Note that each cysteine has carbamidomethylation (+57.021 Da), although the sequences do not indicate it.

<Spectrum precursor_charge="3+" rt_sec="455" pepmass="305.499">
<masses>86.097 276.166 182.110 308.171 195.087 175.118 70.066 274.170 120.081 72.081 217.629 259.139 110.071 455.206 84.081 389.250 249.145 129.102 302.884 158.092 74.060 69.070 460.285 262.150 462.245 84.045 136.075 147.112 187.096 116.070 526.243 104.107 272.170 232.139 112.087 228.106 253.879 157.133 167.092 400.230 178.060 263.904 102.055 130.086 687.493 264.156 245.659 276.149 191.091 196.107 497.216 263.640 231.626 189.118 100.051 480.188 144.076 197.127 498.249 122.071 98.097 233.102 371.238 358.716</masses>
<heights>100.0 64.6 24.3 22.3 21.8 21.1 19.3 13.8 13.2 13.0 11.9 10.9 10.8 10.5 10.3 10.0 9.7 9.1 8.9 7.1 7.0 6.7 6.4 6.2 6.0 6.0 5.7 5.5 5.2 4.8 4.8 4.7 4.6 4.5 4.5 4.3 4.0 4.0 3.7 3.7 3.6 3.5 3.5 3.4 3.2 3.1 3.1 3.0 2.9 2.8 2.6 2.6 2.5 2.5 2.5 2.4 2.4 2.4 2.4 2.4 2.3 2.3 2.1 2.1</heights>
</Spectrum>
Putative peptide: GHLM[+15.9949]AITR
Reliability: firm
Next best: none
Modifications: oxidation on M4; Elemental formula: C38H67N13O11S; Theoretical neutral mass: 913.4804 Da; Explained intensity: 55%; Cleavages seen: 6 of 7; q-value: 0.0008; Source protein: DNA-directed RNA polymerase II subunit RPB1 (Polr2a, P08775); Position in protein: 1409-1416
Fragment assignments:
* 74.060 = immonium T
* 86.097 = immonium L/I
* 110.071 = immonium H
* 112.087 = immonium R-NH3
* 158.092 = y1-NH3
* 167.092 = a2
* 175.118 = y1
* 195.087 = b2
* 228.106 = b4++
* 259.139 = y2-NH3
* 276.166 = y2
* 308.171 = b3
* 371.238 = y3-H2O
* 389.250 = y3
* 455.206 = b4
* 460.285 = y4
* 462.245 = b5-CH4SO
* 498.249 = a5
* 526.243 = b5

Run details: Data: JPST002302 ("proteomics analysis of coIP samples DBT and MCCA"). The biological source of the sample is Mus musculus. Digestion was done with trypsin. Instrument: Q Exactive; fragmentation: HCD.